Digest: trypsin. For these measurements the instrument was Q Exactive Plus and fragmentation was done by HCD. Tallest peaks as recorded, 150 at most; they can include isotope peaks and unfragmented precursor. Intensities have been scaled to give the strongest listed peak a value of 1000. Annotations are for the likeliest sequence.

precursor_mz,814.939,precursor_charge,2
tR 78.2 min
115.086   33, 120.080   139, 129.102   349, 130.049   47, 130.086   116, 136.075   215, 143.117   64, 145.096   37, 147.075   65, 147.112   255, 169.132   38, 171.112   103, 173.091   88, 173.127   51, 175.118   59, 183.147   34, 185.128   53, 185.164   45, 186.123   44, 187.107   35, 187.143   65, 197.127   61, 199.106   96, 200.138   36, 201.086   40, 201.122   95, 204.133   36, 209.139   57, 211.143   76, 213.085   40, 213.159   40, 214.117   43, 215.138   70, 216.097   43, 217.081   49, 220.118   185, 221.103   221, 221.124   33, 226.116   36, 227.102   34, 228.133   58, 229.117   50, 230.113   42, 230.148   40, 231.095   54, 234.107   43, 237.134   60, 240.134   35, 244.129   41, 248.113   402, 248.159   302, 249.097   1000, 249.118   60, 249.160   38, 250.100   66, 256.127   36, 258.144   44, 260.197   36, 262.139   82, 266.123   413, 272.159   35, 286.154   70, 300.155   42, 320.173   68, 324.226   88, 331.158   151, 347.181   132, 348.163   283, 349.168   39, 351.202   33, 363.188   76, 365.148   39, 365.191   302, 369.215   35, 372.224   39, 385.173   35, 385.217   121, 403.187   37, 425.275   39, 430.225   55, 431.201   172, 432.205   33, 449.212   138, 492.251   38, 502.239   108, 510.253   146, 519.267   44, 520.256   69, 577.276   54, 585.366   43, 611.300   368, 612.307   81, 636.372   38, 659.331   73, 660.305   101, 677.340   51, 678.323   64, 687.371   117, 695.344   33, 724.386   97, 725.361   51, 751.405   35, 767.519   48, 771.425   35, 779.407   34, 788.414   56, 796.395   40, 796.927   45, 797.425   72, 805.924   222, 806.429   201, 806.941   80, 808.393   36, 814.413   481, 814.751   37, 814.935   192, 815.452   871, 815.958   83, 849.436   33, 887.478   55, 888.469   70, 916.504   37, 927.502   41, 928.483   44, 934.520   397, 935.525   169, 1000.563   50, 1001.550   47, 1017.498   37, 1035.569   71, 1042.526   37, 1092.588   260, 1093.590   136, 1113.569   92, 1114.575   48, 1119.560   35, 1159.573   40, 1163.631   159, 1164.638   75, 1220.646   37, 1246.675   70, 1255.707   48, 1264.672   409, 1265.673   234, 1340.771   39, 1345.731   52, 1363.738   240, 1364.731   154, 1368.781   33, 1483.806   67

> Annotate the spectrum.
y1 at 147.112; y2 at 248.159; y3 at 363.188; y4 at 510.253; y5 at 611.300; y6 at 724.386; y8 at 934.520; y9 at 1035.569; y10 at 1092.588; y11 at 1163.631; y12 at 1264.672; y13 at 1363.738; b2 at 266.123; b3 at 365.191; b7 at 695.344; y1-H2O at 129.102; y1-NH3 at 130.086; y2-H2O at 230.148; y8-H2O at 916.504; y13-H2O at 1345.731; b2-H2O at 248.113; b2-NH3 at 249.097; b3-H2O at 347.181; b3-NH3 at 348.163; b4-NH3 at 449.212; b5-H2O at 519.267; b6-NH3 at 577.276; b7-H2O at 677.340; b7-NH3 at 678.323; b9-H2O at 887.478; b10-H2O at 1000.563; parent-H2O^2 at 805.924; parent^2 at 814.935; TA-CO internal at 145.096; TP-CO internal at 171.112; TA internal at 173.091; VT-CO internal at 173.127; PL-CO internal at 183.147; IT-CO internal at 187.143; IT-H2O internal at 197.127; TP internal at 199.106; VT internal at 201.122; HV-CO internal at 209.139; PL internal at 211.143; IT internal at 215.138; DT internal at 217.081; TAG internal at 230.113; HV internal at 237.134; GTP internal at 256.127; VTA internal at 272.159; PLI internal at 324.226; TAGT internal at 331.158; TPLI internal at 425.275; PLITFD internal at 687.371; immonium F at 120.080; b2-H2O iso1 at 249.118; y2 iso1 at 249.160; b2-NH3 iso1 at 250.100; b3-NH3 iso1 at 349.168; y5 iso1 at 612.307; parent-H2O^2 iso1 at 806.429; y8 iso1 at 935.525; y10 iso1 at 1093.590; y11 iso1 at 1164.638; y12 iso1 at 1265.673; y13 iso1 at 1364.731

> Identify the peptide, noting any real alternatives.
QHVTAGTPLITFDTK
Posterior probability: 0.99

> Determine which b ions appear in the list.
b2, b3 and b7.